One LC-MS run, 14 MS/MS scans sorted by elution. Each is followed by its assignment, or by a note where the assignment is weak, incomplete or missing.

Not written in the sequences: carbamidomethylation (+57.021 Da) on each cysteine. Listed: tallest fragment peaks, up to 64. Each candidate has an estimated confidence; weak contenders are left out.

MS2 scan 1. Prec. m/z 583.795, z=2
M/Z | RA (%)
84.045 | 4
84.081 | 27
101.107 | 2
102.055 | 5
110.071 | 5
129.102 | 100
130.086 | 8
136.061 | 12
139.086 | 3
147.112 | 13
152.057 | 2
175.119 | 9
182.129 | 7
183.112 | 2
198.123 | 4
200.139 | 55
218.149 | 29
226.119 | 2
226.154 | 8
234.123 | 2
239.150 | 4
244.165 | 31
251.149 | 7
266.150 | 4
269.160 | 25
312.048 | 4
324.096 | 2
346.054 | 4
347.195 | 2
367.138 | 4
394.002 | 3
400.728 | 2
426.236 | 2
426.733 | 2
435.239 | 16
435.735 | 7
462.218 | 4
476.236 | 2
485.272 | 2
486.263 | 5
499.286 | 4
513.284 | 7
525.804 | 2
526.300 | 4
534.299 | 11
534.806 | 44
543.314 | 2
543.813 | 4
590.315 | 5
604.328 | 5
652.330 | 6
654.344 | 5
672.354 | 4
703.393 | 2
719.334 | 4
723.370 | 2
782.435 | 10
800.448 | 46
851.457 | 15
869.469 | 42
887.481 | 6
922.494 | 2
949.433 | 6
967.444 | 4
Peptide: unidentified

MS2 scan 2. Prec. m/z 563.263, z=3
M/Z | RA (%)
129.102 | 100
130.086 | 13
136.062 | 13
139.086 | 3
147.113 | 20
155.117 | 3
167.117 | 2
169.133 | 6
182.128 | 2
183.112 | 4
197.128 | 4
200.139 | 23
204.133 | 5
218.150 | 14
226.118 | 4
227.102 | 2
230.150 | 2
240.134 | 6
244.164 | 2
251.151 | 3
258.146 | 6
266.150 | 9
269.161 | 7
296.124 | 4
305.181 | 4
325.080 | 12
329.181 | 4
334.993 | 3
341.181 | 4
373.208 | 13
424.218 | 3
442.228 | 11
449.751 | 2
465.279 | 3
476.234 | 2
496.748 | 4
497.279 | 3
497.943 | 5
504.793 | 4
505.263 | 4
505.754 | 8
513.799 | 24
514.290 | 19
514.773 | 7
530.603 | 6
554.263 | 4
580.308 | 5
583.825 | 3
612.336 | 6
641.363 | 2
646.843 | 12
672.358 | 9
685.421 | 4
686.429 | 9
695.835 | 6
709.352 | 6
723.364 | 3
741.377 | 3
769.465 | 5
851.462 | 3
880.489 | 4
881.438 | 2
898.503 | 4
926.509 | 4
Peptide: unassigned

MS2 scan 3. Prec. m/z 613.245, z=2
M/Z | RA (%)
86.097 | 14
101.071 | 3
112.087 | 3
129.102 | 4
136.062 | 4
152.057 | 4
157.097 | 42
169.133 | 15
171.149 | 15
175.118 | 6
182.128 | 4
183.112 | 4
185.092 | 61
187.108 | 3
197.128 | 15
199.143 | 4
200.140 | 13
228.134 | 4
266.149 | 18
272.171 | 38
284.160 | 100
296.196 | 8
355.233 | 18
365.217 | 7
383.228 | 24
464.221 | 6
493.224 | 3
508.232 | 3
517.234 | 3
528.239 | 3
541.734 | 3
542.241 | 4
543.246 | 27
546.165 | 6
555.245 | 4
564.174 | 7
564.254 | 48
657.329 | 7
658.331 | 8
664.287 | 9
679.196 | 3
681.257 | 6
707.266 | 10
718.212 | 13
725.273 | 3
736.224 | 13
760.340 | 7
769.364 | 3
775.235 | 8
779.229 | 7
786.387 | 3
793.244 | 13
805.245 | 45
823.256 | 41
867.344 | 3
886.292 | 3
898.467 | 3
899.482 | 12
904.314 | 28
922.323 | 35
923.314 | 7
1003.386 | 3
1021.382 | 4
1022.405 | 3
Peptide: no peptide assigned

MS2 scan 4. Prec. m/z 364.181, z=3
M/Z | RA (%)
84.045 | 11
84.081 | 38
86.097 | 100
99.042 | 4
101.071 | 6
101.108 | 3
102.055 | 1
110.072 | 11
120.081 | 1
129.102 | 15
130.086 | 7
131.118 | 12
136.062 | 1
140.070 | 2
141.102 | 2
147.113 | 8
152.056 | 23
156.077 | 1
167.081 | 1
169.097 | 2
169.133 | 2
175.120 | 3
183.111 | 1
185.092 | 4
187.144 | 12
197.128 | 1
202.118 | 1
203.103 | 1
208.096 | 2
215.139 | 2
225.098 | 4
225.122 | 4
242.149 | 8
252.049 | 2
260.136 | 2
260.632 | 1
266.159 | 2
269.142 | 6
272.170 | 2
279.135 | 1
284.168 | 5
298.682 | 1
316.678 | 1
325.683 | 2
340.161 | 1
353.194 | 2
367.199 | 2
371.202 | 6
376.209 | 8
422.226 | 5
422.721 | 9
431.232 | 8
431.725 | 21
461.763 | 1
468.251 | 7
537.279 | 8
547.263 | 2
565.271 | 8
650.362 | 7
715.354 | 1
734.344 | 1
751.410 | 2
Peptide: LQTLS[+79.9663]PSHK [very high, 99%]
Mods: phosphorylation on S5
Bond coverage: 5 of 8
Organism: Macaca mulatta
Fragment annotation: Q-17 immonium = 84.045, K-17 immonium = 84.081, L/I immonium = 86.097, Q immonium = 101.071, K immonium = 101.108, H immonium = 110.072, y(1)-18 = 129.102, y(1)-17 = 130.086, y(1) = 147.113, internal-PS-18 = 167.081, internal-PS = 185.092, internal-TL-28 = 187.144, internal-TL-18 = 197.128, internal-TL = 215.139, internal-SH = 225.098, b(2)-17 = 225.122, b(2) = 242.149, y(2)-18 = 266.159, y(5)-98^2 = 269.142, y(2) = 284.168, y(6)-98^2 = 325.683, y(3)-18 = 353.194, y(3) = 371.202, y(7)-98^2 = 376.209, y(4) = 468.251, y(5)-98 = 537.279, y(6)-98 = 650.362, y(7)-98 = 751.410

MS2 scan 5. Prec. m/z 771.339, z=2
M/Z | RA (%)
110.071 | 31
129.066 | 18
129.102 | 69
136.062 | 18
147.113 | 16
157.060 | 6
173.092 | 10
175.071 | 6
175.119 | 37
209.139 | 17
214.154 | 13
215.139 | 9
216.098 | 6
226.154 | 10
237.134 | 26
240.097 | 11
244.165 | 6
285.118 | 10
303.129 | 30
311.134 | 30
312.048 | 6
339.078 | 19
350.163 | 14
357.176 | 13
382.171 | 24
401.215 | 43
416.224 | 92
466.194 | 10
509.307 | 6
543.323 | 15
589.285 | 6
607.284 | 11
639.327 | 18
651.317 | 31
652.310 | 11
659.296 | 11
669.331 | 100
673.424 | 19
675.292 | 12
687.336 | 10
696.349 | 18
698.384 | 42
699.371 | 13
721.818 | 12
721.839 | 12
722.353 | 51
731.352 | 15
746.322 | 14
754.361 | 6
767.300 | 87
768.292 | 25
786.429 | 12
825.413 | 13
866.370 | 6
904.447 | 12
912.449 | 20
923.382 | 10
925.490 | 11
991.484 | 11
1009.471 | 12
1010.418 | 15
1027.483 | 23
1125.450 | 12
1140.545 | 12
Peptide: [-17.0265]-QQAAASHS[+79.9663]PSLPER [moderate, 75%]; or [-17.0265]-QQAAAS[+79.9663]HSPSLPER [very low, 20%]
The peaks do not settle the modification site.
Fragment annotation for the first candidate: H immonium = 110.071, y(1) = 175.119, b(2) = 240.097, b(3) = 311.134, b(4) = 382.171, y(3) = 401.215, b(7)-18 = 659.296, y(6) = 698.384, prec-98^2 = 722.353, b(8)-98 = 746.322, y(9)-98 = 991.484, b(12)-98 = 1140.545
Likely also present: SSQLDSGVPS[+79.9663]SPGSR (2+), giving b(2) = 175.071, b(3) = 303.129, y(4) = 416.224, b(7) = 675.292, y(8) = 866.370, b(11) = 1125.450

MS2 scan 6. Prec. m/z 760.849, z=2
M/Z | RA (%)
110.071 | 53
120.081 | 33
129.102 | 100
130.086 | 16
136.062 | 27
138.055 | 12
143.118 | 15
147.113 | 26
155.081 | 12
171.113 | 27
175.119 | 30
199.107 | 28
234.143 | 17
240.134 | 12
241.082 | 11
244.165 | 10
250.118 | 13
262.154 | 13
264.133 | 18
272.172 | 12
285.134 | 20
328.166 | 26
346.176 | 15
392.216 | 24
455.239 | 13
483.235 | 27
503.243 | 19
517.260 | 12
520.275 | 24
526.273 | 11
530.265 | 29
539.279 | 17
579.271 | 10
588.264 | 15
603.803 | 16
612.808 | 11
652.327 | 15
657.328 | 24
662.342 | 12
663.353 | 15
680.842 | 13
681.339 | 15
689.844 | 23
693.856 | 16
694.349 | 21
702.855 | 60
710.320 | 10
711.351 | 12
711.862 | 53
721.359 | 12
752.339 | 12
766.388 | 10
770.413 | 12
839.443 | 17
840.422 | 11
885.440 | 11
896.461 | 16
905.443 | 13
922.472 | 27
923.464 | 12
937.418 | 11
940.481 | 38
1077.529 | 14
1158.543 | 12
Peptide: TPFHTS[+79.9663]LHQGTSK [very high, 98%]
Mods: phosphorylation on S6
Bond coverage: 11 of 12
Fragment annotation: H immonium = 110.071, F immonium = 120.081, y(1)-18 = 129.102, y(1)-17 = 130.086, y(1) = 147.113, a(2) = 171.113, b(2) = 199.107, y(2) = 234.143, internal-FH = 285.134, b(3)-18 = 328.166, b(3) = 346.176, y(4) = 392.216, a(4) = 455.239, b(4) = 483.235, y(5)-17 = 503.243, y(5) = 520.275, y(10)-98^2 = 539.279, y(10)^2 = 588.264, y(11)-98^2 = 612.808, y(6) = 657.328, y(12)^2 = 710.320, prec-98^2 = 711.862, prec-17^2 = 752.339, b(7)-98 = 766.388, y(7) = 770.413, y(8)-98 = 839.443, y(8) = 937.418, y(9)-98 = 940.481, y(10)-98 = 1077.529

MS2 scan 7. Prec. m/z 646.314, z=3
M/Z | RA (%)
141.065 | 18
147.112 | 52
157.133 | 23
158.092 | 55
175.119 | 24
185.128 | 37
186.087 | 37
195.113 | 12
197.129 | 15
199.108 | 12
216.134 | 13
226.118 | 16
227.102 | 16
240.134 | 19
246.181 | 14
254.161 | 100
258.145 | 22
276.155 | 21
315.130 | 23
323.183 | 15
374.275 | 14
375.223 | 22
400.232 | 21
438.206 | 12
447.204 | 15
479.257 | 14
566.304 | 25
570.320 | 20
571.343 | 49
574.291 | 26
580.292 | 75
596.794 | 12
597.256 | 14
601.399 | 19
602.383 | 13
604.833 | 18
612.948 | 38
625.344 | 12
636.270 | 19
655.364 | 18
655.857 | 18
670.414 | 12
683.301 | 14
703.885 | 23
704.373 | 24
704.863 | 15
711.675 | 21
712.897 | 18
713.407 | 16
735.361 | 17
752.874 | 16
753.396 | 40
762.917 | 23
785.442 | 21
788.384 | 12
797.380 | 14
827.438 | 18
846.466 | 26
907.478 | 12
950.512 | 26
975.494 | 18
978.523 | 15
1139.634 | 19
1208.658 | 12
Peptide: NAETSKS[+79.9663]PEKDVPVVEK [high, 95%]
Mods: phosphorylation on S7
Bond coverage: 9 of 16
Fragment annotation: y(1) = 147.112, a(2) = 158.092, b(2) = 186.087, y(2)-18 = 258.145, y(2) = 276.155, b(3) = 315.130, y(3) = 375.223, y(10)^2 = 570.320, y(5) = 571.343, y(11)-98^2 = 604.833, y(6) = 670.414, y(13)-17^2 = 752.874, y(14)-98^2 = 762.917, y(7) = 785.442, b(8)-98 = 797.380, y(15)-98^2 = 827.438, y(10) = 1139.634, y(11)-98 = 1208.658

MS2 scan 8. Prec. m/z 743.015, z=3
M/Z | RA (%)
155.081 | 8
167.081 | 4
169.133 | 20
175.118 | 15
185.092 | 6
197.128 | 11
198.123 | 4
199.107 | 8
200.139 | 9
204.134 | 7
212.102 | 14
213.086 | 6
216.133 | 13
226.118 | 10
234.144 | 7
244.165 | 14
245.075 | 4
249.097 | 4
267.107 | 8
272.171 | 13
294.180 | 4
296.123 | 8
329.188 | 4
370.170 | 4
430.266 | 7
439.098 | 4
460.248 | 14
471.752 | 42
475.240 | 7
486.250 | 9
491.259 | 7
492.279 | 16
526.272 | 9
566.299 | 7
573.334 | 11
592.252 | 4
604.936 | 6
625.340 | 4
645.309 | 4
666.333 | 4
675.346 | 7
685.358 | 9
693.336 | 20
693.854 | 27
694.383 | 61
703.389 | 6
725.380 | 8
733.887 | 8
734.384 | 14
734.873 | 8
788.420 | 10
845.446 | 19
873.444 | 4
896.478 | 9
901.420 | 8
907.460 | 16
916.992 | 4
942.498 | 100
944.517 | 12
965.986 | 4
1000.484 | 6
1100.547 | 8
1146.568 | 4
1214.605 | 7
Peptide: not identified

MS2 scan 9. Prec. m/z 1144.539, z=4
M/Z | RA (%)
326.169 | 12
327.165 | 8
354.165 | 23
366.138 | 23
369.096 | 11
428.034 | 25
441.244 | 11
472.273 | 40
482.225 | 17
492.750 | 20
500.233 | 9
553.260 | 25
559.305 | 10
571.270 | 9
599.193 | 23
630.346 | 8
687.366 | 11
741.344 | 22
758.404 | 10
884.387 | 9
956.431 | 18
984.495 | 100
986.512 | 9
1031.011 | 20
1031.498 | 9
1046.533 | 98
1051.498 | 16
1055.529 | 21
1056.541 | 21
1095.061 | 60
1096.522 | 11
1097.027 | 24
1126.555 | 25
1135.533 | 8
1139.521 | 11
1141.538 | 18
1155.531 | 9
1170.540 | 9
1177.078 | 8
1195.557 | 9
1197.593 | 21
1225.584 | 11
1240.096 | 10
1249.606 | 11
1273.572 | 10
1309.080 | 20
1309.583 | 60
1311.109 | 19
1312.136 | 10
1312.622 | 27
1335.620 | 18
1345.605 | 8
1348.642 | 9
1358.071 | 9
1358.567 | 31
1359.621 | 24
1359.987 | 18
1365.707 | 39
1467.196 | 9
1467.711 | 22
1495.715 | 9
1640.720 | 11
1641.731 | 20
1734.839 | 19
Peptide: none found

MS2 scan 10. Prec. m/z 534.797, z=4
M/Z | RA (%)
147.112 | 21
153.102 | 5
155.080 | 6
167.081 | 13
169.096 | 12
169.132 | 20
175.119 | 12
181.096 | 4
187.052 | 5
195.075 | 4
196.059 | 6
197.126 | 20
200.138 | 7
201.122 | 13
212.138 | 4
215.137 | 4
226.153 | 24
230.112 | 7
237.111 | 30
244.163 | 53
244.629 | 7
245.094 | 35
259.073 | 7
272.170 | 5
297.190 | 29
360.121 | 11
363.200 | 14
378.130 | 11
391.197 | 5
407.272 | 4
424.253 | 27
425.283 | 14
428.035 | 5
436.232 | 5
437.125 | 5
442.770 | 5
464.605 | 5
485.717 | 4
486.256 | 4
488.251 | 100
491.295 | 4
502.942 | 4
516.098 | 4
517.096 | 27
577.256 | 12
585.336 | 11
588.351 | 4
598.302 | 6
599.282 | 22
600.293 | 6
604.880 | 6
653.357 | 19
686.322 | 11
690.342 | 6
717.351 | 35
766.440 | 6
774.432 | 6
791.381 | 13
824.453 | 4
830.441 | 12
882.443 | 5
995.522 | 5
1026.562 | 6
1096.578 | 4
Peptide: KPAKPPVS[+79.9663]PKPVLTQPM[+15.9949]PK [very high, 99%]
Mods: phosphorylation on S8 and oxidation on M17
Bond coverage: 10 of 18
Organism: Macaca mulatta
Fragment annotation: y(1) = 147.112, internal-PA = 169.096, internal-PV-28 = 169.132, internal-PV = 197.126, internal-AK = 200.138, internal-LT = 215.137, b(2) = 226.153, internal-TQ = 230.112, y(2) = 244.163, y(4)^2 = 244.629, internal-PM[+15.9949] = 245.094, b(3) = 297.190, y(3) = 391.197, b(4)-18 = 407.272, y(4)-64 = 424.253, b(4) = 425.283, b(9)-98^2 = 442.770, y(4) = 488.251, internal-PAKPP = 491.295, y(5)-17 = 599.282, b(12)-98^2 = 604.880, y(6)-64 = 653.357, internal-PPVS[+79.9663]PK = 686.322, y(6) = 717.351, y(7)-64 = 766.440, y(7) = 830.441, b(18)^2 = 995.522, y(9) = 1026.562

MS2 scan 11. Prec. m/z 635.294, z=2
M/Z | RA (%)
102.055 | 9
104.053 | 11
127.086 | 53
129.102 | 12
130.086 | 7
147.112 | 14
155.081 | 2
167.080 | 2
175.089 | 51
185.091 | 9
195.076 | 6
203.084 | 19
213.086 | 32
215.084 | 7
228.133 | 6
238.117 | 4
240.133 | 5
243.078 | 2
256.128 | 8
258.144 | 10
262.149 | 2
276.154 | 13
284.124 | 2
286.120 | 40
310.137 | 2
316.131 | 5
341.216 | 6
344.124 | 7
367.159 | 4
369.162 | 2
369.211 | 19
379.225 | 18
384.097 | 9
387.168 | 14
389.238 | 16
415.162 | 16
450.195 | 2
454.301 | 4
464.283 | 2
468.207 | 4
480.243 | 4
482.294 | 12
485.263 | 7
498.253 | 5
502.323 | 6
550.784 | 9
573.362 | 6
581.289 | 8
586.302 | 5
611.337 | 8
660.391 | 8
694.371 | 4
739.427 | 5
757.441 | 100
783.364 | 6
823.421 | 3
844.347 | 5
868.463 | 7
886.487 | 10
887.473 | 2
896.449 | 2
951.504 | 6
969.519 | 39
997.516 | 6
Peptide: AMT[+79.9663]EPSALIEK [very high, 99%]
Mods: phosphorylation on T3
Bond coverage: 9 of 10
Fragment annotation: E immonium = 102.055, M immonium = 104.053, y(1)-18 = 129.102, y(1)-17 = 130.086, y(1) = 147.112, internal-PS-18 = 167.080, a(2) = 175.089, internal-PS = 185.091, b(2) = 203.084, internal-PSA-18 = 238.117, internal-PSA = 256.128, y(2)-18 = 258.144, y(2) = 276.154, b(3)-98 = 286.120, internal-PSAL = 369.211, y(7)^2 = 379.225, b(3) = 384.097, y(3) = 389.238, b(4)-98 = 415.162, internal-PSALI = 482.294, y(9)-98^2 = 485.263, y(4) = 502.323, y(10)-98^2 = 550.784, y(5) = 573.362, prec-98^2 = 586.302, internal-PSALIE = 611.337, y(6) = 660.391, y(7)-18 = 739.427, y(7) = 757.441, b(8)-98 = 783.364, y(8) = 886.487, b(9)-98 = 896.449, y(9)-98 = 969.519

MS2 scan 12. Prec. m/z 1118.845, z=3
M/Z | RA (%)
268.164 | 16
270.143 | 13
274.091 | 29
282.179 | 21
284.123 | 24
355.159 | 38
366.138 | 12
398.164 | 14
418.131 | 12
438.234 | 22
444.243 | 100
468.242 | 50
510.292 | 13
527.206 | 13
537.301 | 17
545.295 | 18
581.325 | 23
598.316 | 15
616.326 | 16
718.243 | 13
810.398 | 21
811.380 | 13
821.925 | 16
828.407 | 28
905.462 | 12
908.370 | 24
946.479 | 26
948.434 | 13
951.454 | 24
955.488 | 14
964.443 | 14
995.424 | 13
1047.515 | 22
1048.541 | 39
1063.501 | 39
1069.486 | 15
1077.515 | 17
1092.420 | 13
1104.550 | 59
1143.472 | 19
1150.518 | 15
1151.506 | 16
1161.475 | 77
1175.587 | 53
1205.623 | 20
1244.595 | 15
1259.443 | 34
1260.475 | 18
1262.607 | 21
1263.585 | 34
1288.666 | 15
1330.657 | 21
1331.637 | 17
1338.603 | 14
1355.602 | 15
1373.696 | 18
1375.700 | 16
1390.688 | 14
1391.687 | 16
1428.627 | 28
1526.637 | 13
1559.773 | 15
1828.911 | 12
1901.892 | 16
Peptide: unknown

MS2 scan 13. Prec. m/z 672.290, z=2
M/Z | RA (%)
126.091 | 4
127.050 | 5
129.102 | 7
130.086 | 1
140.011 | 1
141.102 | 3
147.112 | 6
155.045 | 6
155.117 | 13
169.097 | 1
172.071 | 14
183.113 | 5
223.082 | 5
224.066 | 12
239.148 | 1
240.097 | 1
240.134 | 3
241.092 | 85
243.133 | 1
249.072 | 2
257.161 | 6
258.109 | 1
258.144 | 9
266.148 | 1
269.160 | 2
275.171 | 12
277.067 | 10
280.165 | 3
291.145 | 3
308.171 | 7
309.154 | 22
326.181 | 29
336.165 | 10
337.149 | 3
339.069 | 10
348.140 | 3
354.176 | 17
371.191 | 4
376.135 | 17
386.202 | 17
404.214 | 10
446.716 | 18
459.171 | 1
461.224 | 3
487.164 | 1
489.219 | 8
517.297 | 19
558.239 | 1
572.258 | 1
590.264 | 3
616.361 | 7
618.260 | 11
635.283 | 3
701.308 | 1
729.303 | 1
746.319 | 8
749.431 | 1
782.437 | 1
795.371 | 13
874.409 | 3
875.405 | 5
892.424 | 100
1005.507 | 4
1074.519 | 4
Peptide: no peptide assigned

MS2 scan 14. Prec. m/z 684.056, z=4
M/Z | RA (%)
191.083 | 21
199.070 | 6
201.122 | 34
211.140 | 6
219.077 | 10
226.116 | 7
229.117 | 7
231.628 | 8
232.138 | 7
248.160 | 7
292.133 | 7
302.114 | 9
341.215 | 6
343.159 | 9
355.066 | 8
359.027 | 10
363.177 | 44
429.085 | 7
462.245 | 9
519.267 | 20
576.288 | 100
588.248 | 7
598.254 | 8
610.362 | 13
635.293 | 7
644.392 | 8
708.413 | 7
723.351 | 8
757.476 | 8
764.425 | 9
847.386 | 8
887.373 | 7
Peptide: ASSKNDLQS[+79.9663]PTEHISDYGFGGVMGR [low, 50%]; or ASS[+79.9663]KNDLQSPTEHISDYGFGGVMGR [very low, 10%]; or AS[+79.9663]SKNDLQSPTEHISDYGFGGVMGR [very low, 10%]; or ASSKNDLQSPTEHIS[+79.9663]DYGFGGVMGR [very low, 10%]
The peaks do not settle the modification site.
Fragment annotation for the first candidate: internal-IS = 201.122, internal-DL = 229.117, y(4)^2 = 231.628, y(2) = 232.138, internal-NDL = 343.159, y(3) = 363.177, y(4) = 462.245, y(5) = 519.267, y(6) = 576.288, y(7) = 723.351

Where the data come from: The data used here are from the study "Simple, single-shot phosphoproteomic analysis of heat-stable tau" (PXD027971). Species listed for the study: Macaca mulatta and Rattus norvegicus. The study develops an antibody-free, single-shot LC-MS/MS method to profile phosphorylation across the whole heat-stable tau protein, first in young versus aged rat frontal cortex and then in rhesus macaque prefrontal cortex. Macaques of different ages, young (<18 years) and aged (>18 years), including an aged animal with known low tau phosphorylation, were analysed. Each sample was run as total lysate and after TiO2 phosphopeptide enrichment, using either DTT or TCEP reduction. Sample details: material: dorsolateral prefrontal cortex; time: 25.3 years of age; age group: aged; extract: heat-stable fraction, TiO2 phosphopeptide enrichment. enzyme=trypsin. MS instrument: Q Exactive.